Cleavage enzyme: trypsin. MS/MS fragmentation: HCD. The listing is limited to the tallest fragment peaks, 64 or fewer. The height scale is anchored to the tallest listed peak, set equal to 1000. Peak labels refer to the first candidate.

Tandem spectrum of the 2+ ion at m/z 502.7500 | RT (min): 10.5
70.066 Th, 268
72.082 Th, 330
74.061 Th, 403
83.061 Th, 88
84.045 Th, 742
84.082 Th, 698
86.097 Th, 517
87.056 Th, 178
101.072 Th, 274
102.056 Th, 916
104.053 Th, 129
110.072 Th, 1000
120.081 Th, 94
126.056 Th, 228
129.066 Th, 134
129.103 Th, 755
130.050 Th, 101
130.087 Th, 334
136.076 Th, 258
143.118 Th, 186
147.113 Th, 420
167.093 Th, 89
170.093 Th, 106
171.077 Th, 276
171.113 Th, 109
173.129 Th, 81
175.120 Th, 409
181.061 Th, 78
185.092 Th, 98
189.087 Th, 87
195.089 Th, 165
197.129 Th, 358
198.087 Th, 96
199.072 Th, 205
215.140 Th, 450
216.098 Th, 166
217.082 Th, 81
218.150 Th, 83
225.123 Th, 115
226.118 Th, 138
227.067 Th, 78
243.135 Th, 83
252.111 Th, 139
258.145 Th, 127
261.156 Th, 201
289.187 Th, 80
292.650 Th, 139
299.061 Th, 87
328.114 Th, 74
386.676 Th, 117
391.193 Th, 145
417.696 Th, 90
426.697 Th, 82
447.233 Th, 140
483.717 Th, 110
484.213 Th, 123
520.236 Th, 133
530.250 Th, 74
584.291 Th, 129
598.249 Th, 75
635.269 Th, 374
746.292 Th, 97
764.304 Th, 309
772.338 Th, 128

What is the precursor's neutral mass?
Taking the proton mass 1.00728 off the m/z and then multiplying by 2 gives 1003.485 Da.

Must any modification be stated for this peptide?
None.

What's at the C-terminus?
K, lysine.

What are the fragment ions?
147.113 -> y1 +K; 218.150 -> y2 +A; 289.187 -> y3 +A; 216.098 -> b2 +TN; 129.103 -> y1-H2O; 130.087 -> y1-NH3; 198.087 -> b2-H2O; 199.072 -> b2-NH3; 328.114 -> b3-NH3; 74.061 -> a1; 84.045 -> Imm-E-H2O; 84.082 -> Imm-K-NH3; 86.097 -> Imm-L/I; 87.056 -> Imm-N; 102.056 -> Imm-E

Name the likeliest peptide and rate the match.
{"TNEEIEAAK": "secure"}